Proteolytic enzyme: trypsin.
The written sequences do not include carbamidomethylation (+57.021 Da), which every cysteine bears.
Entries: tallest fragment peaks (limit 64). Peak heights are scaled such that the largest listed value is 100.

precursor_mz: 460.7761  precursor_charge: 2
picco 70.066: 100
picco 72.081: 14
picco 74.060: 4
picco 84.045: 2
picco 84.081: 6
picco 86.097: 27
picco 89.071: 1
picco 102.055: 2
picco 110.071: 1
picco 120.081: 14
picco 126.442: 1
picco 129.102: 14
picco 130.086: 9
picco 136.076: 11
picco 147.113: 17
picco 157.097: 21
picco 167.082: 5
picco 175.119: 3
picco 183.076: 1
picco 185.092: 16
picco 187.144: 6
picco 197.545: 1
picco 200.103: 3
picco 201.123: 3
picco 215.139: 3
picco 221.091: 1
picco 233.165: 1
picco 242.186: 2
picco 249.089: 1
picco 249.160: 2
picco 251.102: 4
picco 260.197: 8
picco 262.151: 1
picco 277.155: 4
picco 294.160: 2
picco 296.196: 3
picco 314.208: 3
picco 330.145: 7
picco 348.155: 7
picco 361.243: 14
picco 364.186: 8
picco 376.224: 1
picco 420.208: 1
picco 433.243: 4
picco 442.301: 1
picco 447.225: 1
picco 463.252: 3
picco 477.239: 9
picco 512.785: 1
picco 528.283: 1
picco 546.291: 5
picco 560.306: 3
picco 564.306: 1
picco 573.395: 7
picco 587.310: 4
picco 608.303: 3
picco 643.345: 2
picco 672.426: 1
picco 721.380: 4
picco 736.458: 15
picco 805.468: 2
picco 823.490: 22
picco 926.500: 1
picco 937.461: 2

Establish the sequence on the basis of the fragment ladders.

Precursor neutral mass is 919.538 Da (m/z 460.7761, charge state 2+).

We read the y series from the C-terminus, starting from water plus a proton (19.018):
y1 147.113: +128.095 = K
y2 260.197: +113.084 = L/I
y3 361.243: +101.046 = T
y5 573.395: +212.152 = a gap that could be L/I + V
y6 736.458: +163.063 = Y
y7 823.490: +87.032 = S
Last y ion to MH+: 97.05 = P

b ions in order from the N-terminus, measured from a proton (1.007):
b2 185.092: +184.085 = a gap that could be P + S
b3 348.155: +163.063 = Y
b5 560.306: +212.151 = a gap that could be L/I + V
From the last b ion to the whole peptide (MH+, less water): 342.23 = a stretch of undetermined residues

Putting the steps together: PSY(212.151 Da)TLK. This is not a full sequence. I and L are not distinguished.

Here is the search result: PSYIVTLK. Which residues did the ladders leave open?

- IV: calculated 212.152, observed 212.151
Its calculated mass is 919.538 Da, and the precursor gives 919.538.

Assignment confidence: 99%
Fragment assignments:
- 147.113: y1
- 260.197: y2
- 361.243: y3
- 573.395: y5
- 736.458: y6
- 823.490: y7
- 185.092: b2
- 348.155: b3
- 560.306: b5
- 129.102: y1-H2O
- 130.086: y1-NH3
- 242.186: y2-H2O
- 442.301: y4-H2O
- 167.082: b2-H2O
- 330.145: b3-H2O
- 643.345: b6-H2O
- 157.097: a2
- 187.144: internal TL-CO
- 201.123: internal VT
- 215.139: internal TL
- 249.160: internal YI-CO
- 251.102: internal SY
- 277.155: internal YI
- 296.196: internal IVT-H2O
- 314.208: internal IVT
- 364.186: internal SYI
- 376.224: internal YIV
- 463.252: internal SYIV
- 70.066: immonium P
- 72.081: immonium V
- 74.060: immonium T
- 84.081: immonium K-NH3
- 86.097: immonium L/I
- 136.076: immonium Y